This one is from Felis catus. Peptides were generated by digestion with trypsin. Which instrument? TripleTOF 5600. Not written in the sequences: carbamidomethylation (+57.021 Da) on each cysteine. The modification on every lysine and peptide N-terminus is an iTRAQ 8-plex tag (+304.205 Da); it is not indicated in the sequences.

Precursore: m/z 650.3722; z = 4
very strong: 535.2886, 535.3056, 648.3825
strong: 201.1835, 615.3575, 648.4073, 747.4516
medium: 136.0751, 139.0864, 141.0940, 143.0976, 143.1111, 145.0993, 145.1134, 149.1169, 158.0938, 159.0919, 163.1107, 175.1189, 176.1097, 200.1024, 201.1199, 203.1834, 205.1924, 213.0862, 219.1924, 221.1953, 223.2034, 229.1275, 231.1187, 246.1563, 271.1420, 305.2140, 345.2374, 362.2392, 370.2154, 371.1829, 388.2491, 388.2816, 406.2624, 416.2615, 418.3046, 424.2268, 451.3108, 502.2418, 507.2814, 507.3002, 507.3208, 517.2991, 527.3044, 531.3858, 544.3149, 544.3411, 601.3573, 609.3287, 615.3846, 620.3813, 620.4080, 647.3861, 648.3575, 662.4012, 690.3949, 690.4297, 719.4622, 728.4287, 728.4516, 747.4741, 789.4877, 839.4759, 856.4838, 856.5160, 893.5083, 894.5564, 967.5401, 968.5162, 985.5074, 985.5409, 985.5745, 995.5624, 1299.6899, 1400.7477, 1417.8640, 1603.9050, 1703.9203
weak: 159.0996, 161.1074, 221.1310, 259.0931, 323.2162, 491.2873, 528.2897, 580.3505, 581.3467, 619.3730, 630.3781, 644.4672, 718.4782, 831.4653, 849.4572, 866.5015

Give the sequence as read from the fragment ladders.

The precursor m/z of 650.3722 at charge 4+ translates to a neutral mass of 2597.460 Da.

From a start of water plus a proton (19.018), the y ions read from the C-terminal end:
y1 175.1189: +156.1011 = R
y2 246.1563: +71.0374 = A
y4 416.2615: +170.1052 = possibly A + V, or G + L/I (order not shown)
y5 544.3149: +128.0534 = Q
y6 615.3575: +71.0426 = A
y7 728.4516: +113.0941 = L/I
y8 856.5160: +128.0644 = Q
y9 985.5409: +129.0249 = E
y? 1603.9050: +618.3641 = possibly K(+304.21) + W (order not shown)
What remains between the final y ion and the whole peptide (MH+)? 994.56 = a stretch of undetermined residues

b-ion ladder, read starting at the N-terminus, from a single proton (1.007):
b1 406.2624: +405.2551 = T with the terminal +304.21
b2 535.3056: +129.0432 = E
b3 648.3825: +113.0769 = L/I
b4 747.4516: +99.0691 = V
b6 995.5624: +248.1108 = possibly F + T (order not shown)

Sequence with mass gaps: TELV{248.1108}{618.3641}EQLAQ{170.1052}AR. Any L could be I.

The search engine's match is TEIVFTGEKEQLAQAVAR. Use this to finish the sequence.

248.1108 Da is FT, whose residues add up to 248.116.
618.3641 Da is GEK[iTRAQ8plex], whose residues add up to 618.364.
170.1052 Da is AV, whose residues add up to 170.106.
The peptide's calculated mass is 2597.464 Da.

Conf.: 0.99
Matched peaks: 158.0938 (y1-NH3), 175.1189 (y1), 229.1275 (y2-NH3), 246.1563 (y2), 271.1420 (internal AQA), 305.2140 (whole tag), 406.2624 (b1), 416.2615 (y4), 507.3002 (a2), 517.2991 (b2-H2O), 535.3056 (b2), 544.3149 (y5), 601.3573 (internal GEK-H2O), 615.3575 (y6), 619.3730 (internal GEK), 620.3813 (a3), 630.3781 (b3-H2O), 648.3825 (b3), 719.4622 (a4), 728.4516 (y7), 747.4516 (b4), 839.4759 (y8-NH3), 856.5160 (y8), 967.5401 (y9-H2O), 968.5162 (y9-NH3), 985.5409 (y9), 995.5624 (b6), 1417.8640 (y10), 1603.9050 (y12)